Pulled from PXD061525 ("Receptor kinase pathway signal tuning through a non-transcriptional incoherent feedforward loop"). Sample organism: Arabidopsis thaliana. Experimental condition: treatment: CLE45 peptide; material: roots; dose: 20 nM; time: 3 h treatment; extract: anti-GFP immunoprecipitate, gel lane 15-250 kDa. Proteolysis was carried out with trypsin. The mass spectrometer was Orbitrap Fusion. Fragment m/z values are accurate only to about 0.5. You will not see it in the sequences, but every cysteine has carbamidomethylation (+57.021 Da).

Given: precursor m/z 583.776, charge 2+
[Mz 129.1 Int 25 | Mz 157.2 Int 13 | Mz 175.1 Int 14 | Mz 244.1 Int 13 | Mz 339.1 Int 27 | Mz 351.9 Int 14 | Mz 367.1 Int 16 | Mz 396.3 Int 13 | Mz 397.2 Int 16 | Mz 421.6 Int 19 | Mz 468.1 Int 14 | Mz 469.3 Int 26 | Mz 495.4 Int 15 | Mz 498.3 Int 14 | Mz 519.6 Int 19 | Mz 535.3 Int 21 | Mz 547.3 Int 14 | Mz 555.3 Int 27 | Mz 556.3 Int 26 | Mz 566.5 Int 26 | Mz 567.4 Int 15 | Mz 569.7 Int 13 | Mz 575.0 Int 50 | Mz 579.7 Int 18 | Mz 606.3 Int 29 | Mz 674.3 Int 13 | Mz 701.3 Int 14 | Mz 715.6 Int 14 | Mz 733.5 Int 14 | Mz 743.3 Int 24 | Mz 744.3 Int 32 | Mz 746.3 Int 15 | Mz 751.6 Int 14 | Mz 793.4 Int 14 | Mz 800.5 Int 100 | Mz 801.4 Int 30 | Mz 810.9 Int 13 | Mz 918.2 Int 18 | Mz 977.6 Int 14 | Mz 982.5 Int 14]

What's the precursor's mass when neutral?
The expression (m/z − 1.00728) × 2 evaluates to 1165.537 Da.

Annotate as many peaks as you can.
y1 +R 175.1
y4 +NVF 535.3
y5 +A 606.3
y6 +H 743.3
y7 +G 800.5
y8(2+) +H 469.3
y10(2+) +DG 555.3
b4 367.1
b8 746.3
a4 339.1
precursor-18(2+) 575.0
y7 13C 801.4

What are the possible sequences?
  GDGHGHANVFR (0.99)

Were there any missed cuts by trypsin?
No missed cleavages.

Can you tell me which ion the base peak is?
Peak m/z 800.5 -> y7: the last 7 residues (GHANVFR), charge 1+.